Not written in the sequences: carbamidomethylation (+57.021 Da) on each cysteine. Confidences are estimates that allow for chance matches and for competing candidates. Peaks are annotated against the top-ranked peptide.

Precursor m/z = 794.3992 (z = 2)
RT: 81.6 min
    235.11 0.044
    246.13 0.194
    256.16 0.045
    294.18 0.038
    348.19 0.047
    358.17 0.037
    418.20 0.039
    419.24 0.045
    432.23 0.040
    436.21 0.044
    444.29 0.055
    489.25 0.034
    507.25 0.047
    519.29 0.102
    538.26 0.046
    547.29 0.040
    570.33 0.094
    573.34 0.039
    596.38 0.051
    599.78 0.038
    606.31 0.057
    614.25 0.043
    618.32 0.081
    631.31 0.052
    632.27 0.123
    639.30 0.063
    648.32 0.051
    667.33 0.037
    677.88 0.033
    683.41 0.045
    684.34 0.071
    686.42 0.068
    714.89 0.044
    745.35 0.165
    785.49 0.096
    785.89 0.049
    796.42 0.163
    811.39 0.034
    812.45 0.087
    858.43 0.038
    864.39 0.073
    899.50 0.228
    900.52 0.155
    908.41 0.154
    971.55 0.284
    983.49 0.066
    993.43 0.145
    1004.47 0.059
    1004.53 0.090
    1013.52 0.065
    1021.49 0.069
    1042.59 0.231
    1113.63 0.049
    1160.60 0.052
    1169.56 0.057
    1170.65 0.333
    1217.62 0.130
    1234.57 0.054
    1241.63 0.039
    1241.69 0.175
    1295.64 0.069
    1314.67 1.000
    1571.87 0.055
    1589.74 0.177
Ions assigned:
294.18: y2
570.33: y4
683.41: y5
812.45: y6
899.50: y7
1013.52: y8
1160.60: y9
1217.62: y10
1314.67: y11
246.13: a2
785.89: p-NH3++
632.27: internal-PGFNSE
Candidate peptides:
1) CLPGFNSEIYIFK (high, 99%)
Mods: only the fixed ones; Chemical formula: C75H110N16O20S; Theoretical neutral mass: 1586.7803 Da; Error: +2.2 ppm; Backbone bonds with an ion: 9 of 12; Stretches of unproven order: C1-L2, Y10-I11, F12-K13
Further peaks fit a co-eluting peptide: AIAVQLEDTICAER, 2+, precursor 794.90. Ions: b3 256.16, b6 596.38, y7 864.39, y8 993.43, y10 1234.57

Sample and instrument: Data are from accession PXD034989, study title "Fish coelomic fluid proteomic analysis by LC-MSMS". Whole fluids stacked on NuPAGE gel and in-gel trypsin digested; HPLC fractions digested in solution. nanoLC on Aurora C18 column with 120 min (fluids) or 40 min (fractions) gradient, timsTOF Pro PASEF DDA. Enzymatic digestion was performed using trypsin. Note that the instrument was timsTOF Pro.